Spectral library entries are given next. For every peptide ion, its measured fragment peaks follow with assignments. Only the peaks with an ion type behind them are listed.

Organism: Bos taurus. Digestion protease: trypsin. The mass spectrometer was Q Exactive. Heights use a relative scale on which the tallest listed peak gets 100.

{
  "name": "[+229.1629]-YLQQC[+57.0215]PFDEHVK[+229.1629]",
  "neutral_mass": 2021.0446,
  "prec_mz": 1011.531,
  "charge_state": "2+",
  "masses": [101.072, 110.072, 133.043, 136.076, 209.140, 230.171, 237.135, 242.150, 249.099, 257.124, 267.108, 360.156, 365.239, 376.276, 382.135, 393.234, 475.345, 478.323, 489.197, 506.319, 520.185, 550.808, 606.384, 612.404, 626.256, 634.378, 723.438, 725.329, 734.440, 741.447, 762.435, 774.365, 815.414, 823.902, 856.471, 894.473, 922.465, 1002.535, 1003.025, 1082.590, 1100.598, 1166.594, 1243.609, 1260.627, 1264.592, 1281.619, 1370.673, 1371.661, 1382.661, 1388.689, 1410.663, 1499.713, 1516.729, 1519.724, 1547.713, 1629.826, 1646.778],
  "heights": [2, 26, 2, 2, 3, 100, 2, 2, 2, 2, 3, 6, 18, 54, 2, 44, 31, 7, 4, 27, 2, 2, 5, 21, 5, 28, 6, 3, 5, 26, 22, 4, 2, 2, 7, 12, 22, 5, 10, 2, 24, 3, 2, 9, 2, 19, 2, 5, 2, 4, 8, 3, 3, 2, 7, 5, 3],
  "ion": ["immonium Q", "immonium H", "immonium C(cam)", "immonium Y", "internal HV-CO", "tag ion", "internal HV", "internal LQ", "internal EH-H2O", "internal QQ", "internal EH", "internal PFD", "a1", "y1", "internal DEH", "b1", "y2", "a2", "internal PFDE", "b2", "internal C[+57.0215]PFD", "y7^2", "a3", "y3", "internal PFDEH", "b3", "y4-H2O", "internal PFDEHV", "a4", "y4", "b4", "b10^2", "y11^2", "b11^2", "y5", "a5", "b5", "precursor-H2O^2", "precursor-NH3^2", "y7-H2O", "y7", "b7", "y8-NH3", "y8", "b8-NH3", "b8", "y9-H2O", "y9-NH3", "a9", "y9", "b9", "y10-NH3", "y10", "a10", "b10", "y11", "b11"]
}
Est. probability: 99%

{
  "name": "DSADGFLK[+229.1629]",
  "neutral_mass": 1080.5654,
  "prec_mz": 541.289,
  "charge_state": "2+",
  "masses": [120.081, 175.071, 185.056, 203.066, 230.170, 244.092, 256.092, 320.125, 371.119, 376.275, 446.148, 489.359, 636.432, 693.449, 808.476],
  "heights": [35, 23, 34, 17, 100, 5, 15, 3, 2, 83, 2, 53, 9, 20, 11],
  "ion": ["immonium F", "a2", "b2-H2O", "b2", "tag ion", "internal ADG", "b3-H2O", "internal DGF", "b4-H2O", "y1", "b5", "y2", "y3", "y4", "y5"]
}
Est. probability: 99%